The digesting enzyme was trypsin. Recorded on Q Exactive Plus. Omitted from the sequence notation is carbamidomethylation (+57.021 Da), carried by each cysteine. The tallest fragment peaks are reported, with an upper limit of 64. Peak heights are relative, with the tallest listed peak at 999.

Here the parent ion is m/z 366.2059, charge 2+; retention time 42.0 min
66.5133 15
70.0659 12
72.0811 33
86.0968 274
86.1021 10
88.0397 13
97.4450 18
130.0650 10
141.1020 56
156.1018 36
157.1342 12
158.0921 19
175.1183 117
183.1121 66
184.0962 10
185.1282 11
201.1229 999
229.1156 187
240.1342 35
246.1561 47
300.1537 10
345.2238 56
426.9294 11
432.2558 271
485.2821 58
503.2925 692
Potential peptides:
#1 DLASVAR: high
Formula: C30H54N10O11 | Precursor mass error: -0.1 ppm | Share of listed intensity explained: 91% | Cleavages seen: 5 of 6 | Order taken from the database: D1-L2
Explained peaks:
imm(V)	72.0811
imm(L/I)	86.0968
a1	88.0397
LA-CO internal	157.1342
y1-NH3	158.0921
y1	175.1183
LA internal	185.1282
a2	201.1229
b2	229.1156
y2	246.1561
b3	300.1537
y3	345.2238
y4	432.2558
y5-H2O	485.2821
y5	503.2925